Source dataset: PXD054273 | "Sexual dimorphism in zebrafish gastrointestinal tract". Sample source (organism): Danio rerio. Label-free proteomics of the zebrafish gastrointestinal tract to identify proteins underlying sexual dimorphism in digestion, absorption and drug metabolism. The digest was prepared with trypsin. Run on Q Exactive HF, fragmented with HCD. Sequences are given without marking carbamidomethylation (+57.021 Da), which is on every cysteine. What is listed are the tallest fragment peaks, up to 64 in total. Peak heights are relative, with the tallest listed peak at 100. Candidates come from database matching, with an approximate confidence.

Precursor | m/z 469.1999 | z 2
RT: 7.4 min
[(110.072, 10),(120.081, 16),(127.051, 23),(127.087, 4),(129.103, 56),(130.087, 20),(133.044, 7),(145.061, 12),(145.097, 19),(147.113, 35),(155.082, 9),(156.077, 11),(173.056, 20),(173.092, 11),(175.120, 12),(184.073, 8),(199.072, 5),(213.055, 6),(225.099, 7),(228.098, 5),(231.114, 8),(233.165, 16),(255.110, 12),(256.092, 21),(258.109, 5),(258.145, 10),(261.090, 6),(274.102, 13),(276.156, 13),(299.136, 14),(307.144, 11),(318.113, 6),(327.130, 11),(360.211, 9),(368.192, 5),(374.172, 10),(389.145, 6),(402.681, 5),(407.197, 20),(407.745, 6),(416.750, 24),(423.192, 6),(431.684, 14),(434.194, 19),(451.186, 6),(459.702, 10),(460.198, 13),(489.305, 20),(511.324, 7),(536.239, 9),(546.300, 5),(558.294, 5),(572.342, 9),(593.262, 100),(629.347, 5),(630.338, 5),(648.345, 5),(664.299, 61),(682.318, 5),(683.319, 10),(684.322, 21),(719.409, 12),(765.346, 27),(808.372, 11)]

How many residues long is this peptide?
It contains 9 residues.

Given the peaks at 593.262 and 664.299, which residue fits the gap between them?
gap=71.037; residue=alanine (A); residue mass=71.037

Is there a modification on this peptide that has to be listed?
No modification to report.

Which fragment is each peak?
- 147.11: y1 +K
- 276.16: y2 +E
- 407.20: y3 +M
- 536.24: y4 +E
- 593.26: y5 +G
- 664.30: y6 +A
- 765.35: y7 +T
- 173.06: b2 +GD
- 274.10: b3 +T
- 129.10: y1-H2O
- 130.09: y1-NH3
- 258.15: y2-H2O
- 374.17: y7-H2O(2+)
- 431.68: y8-H2O(2+)
- 256.09: b3-H2O
- 327.13: b4-H2O
- 145.06: a2
- 460.20: prec-H2O(2+)
- 145.10: int(TA-CO)
- 155.08: int(TA-H2O)
- 173.09: int(TA)
- 258.11: int(AGE)
- 261.09: int(EM)
- 318.11: int(GEM)

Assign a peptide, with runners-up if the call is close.
1) GDTAGEMEK | 0.99